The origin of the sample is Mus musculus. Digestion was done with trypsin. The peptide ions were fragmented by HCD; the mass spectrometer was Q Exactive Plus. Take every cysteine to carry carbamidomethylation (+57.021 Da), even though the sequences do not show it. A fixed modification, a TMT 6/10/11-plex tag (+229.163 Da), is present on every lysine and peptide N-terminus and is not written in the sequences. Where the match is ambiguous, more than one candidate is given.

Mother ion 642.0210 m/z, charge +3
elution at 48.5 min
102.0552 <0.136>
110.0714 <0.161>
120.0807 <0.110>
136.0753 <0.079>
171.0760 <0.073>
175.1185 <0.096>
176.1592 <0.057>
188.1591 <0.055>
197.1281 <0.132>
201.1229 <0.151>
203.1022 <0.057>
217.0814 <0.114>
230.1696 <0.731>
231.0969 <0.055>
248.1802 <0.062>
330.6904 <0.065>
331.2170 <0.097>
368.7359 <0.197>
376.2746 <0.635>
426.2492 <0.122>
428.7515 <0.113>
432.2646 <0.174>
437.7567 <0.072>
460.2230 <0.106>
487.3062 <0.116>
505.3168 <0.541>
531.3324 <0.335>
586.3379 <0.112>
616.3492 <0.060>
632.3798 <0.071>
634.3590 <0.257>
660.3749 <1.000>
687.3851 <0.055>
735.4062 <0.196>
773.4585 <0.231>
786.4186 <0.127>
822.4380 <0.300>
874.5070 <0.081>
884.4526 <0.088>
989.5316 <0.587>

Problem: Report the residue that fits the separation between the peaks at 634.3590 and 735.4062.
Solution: That is a gap of 101.0472, so it matches threonine (T) (residue mass 101.0477).

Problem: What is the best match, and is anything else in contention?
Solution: TTVEITDISTEEK (prob. 0.99)

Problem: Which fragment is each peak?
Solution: y1 376.2746; y2 505.3168; y3 634.3590; y4 735.4062; y5 822.4380; b1 331.2170; b2 432.2646; b3 531.3324; b4 660.3749; b5 773.4585; b6 874.5070; b7 989.5316; y2-H2O 487.3062; y3-H2O 616.3492; a4 632.3798; TV internal 201.1229; TE-CO internal 203.1022; TD internal 217.0814; TE internal 231.0969; imm E 102.0552; cleaved tag 230.1696

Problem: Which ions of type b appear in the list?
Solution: b1, b2, b3, b4, b5, b6 and b7.

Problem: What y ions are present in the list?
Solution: y1, y2, y3, y4 and y5.

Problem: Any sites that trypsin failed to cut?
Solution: No.